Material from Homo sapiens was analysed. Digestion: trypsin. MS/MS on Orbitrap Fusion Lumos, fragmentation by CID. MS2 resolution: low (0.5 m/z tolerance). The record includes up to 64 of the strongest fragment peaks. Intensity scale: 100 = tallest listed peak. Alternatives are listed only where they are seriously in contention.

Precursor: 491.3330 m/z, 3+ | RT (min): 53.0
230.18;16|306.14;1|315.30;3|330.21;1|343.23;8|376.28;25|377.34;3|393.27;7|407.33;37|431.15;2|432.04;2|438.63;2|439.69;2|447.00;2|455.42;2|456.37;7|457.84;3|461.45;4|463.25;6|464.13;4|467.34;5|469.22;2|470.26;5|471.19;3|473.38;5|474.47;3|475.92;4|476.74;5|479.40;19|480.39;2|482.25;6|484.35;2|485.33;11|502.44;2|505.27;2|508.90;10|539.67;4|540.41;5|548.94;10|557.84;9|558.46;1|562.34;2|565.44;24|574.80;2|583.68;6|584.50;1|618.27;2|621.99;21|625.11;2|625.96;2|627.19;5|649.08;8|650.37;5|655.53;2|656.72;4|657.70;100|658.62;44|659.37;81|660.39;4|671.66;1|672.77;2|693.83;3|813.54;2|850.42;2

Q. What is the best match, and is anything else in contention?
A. (+229.16)-ILK(+229.16)PGEK(+229.16)
Certainty: almost certain, 99%

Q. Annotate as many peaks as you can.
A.
a1	315.30
b1	343.23
y1	376.28
y1 M+1	377.34
b3²⁺	407.33
b2	456.37
precursor-H2O³⁺	485.33
y2	505.27
y5²⁺	508.90
b6²⁺	548.94
y6²⁺	565.44
y4	659.37
y4 M+1	660.39